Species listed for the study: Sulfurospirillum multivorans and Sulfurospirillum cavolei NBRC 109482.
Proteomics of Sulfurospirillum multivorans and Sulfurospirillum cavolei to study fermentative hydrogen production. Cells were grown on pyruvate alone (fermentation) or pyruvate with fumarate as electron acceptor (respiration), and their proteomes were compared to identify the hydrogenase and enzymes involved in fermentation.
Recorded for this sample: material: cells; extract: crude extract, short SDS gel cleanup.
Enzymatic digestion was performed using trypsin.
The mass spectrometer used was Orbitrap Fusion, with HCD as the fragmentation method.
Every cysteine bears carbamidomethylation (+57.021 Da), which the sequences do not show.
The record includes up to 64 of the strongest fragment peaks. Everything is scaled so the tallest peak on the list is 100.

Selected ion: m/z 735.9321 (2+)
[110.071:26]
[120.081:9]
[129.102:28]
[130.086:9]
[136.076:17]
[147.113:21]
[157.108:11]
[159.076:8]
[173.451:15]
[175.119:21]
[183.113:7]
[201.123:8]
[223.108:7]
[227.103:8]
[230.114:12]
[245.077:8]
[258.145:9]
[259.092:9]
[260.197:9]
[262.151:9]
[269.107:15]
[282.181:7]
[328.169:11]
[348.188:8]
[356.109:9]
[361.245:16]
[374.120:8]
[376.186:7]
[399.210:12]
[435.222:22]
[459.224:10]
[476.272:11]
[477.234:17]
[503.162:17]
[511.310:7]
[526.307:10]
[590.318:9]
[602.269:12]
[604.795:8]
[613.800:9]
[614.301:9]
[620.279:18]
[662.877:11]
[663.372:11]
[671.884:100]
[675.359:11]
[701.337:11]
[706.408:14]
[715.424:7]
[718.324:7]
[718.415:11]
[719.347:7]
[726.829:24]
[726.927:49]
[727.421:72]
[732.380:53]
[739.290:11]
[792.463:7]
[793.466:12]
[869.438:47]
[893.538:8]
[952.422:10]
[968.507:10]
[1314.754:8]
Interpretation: RPTRPFVAVVGGSK (strong)
Mods: none
Monoisotopic mass: 1469.8467 Da
Precursor mass error: +2.0 ppm
Backbone bonds with an ion: 4 of 13
Organism: Sulfurospirillum multivorans
Precursor neutral mass: 1469.850 Da
Assignments: 147.113 (y1+ +K), 348.188 (y4+ +GGS), 1314.754 (y13+), 511.310 (b4+), 662.877 (b13++), 129.102 (y1-H2O+), 130.086 (y1-NH3+), 726.927 (parent-H2O++), 727.421 (parent-NH3++), 120.081 (Imm-F)